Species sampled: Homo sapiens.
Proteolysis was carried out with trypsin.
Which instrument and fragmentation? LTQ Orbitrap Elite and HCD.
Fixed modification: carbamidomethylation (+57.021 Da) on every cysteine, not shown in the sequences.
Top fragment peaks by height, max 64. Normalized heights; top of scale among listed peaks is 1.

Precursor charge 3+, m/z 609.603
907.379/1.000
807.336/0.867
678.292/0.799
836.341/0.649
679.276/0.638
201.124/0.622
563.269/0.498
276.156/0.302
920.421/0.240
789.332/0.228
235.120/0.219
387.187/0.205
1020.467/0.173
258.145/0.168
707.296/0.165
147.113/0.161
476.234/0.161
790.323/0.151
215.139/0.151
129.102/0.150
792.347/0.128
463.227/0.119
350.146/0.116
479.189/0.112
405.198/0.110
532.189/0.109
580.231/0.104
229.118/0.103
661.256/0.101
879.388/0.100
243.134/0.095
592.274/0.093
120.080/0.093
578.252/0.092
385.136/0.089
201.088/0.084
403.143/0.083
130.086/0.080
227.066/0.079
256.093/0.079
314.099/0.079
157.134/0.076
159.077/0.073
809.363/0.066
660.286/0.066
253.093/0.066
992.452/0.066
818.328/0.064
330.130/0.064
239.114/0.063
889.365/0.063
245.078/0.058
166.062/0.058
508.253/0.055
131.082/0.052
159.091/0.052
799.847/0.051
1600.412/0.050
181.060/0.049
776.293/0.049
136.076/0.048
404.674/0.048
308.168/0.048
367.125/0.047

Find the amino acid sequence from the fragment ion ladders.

The neutral mass of the precursor (m/z 609.603, 3+) is 1825.787 Da.

y ladder from the C-terminus, baseline water + proton = 19.018:
y1 147.113: +128.095 = K
y2 276.156: +129.043 = E
y3 405.198: +129.042 = E
y4 476.234: +71.036 = A
y5 563.269: +87.035 = S
y6 678.292: +115.023 = D
y7 807.336: +129.044 = E
y8 920.421: +113.085 = L/I
Step from the final y ion to the whole peptide (MH+): 906.37 = a stretch of undetermined residues

b series, N-terminal end first, starting from the mass of a proton (1.007):
b2 229.118: +228.111 = a gap consistent with D + L/I, or E + V, or M + P
b4 463.227: +234.109 = a gap consistent with A + Y, or F + S, or H + P
b5 578.252: +115.025 = D
b6 707.296: +129.044 = E
b7 836.341: +129.045 = E
b8 907.379: +71.038 = A
b9 1020.467: +113.088 = L/I

From these steps alone: (228.111 Da)(234.109 Da)DEEALEDSAEEK. Mass does not tell L from I, so L stands for either.

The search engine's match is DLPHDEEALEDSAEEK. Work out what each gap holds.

228.111 Da is DL, whose residues add up to 228.111.
234.109 Da is PH, whose residues add up to 234.112.
Peptide mass: 1825.785 Da (calculated).

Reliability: 99%
Matched peaks: y1-H2O = 129.102; y1-NH3 = 130.086; int. SA-CO = 131.082; y1 = 147.113; int. SA = 159.077; int. EA = 201.088; a2 = 201.124; int. LE-CO = 215.139; int. DE-H2O = 227.066; b2 = 229.118; int. PH = 235.120; int. LE = 243.134; int. DE = 245.078; int. HD = 253.093; y2-H2O = 258.145; y2 = 276.156; int. EEA = 330.130; int. PHD = 350.146; y3-H2O = 387.187; int. EDSA = 403.143; y3 = 405.198; b4 = 463.227; y4 = 476.234; int. PHDE = 479.189; y5 = 563.269; b5 = 578.252; y6-H2O = 660.286; y6 = 678.292; b6 = 707.296; y7-H2O = 789.332; y14(2+) = 799.847; y7 = 807.336; b7-H2O = 818.328; b7 = 836.341; a8 = 879.388; b8-H2O = 889.365; b8 = 907.379; y8 = 920.421; b9 = 1020.467